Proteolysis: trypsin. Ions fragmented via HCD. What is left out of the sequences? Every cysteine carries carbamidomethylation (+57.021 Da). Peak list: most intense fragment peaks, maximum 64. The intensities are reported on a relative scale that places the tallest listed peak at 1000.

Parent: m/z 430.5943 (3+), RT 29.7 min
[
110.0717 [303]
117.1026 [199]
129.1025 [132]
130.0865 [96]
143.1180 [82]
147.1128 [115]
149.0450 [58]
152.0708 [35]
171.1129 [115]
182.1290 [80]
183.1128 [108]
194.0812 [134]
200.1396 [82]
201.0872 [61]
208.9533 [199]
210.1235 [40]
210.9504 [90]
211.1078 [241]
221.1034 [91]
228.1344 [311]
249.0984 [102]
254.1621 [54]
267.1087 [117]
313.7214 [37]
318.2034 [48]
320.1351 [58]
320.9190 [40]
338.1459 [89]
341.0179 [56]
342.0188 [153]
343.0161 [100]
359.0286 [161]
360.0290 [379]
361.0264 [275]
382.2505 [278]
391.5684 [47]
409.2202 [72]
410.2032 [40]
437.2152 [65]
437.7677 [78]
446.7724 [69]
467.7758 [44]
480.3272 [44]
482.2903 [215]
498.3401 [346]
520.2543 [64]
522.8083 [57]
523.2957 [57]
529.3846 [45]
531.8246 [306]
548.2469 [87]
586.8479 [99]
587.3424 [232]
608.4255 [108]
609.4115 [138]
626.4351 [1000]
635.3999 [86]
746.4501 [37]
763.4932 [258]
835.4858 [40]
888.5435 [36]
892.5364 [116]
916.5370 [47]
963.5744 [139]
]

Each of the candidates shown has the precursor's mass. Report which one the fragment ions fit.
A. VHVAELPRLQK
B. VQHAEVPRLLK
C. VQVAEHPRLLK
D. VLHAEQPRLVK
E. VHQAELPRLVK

The answer is C, VQVAEHPRLLK.

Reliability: 99%
Peaks accounted for: Imm-H = 110.0717, y1-H2O = 129.1025, y1-NH3 = 130.0865, internal-VA-CO = 143.1180, y1 = 147.1128, internal-VA = 171.1129, a2 = 200.1396, internal-AE = 201.0872, b2-H2O = 210.1235, b2-NH3 = 211.1078, b2 = 228.1344, internal-EH-H2O = 249.0984, internal-PR = 254.1621, internal-EH = 267.1087, y5++ = 313.7214, internal-AEH-H2O = 320.1351, internal-AEH = 338.1459, y6++ = 382.2505, internal-VAEH = 437.2152, y7-H2O++ = 437.7677, y7++ = 446.7724, internal-PRLL = 480.3272, y8++ = 482.2903, y4 = 529.3846, y9++ = 531.8246, y10-H2O++ = 586.8479, y10-NH3++ = 587.3424, y5-NH3 = 609.4115, y5 = 626.4351, y6 = 763.4932, y7 = 892.5364, y8 = 963.5744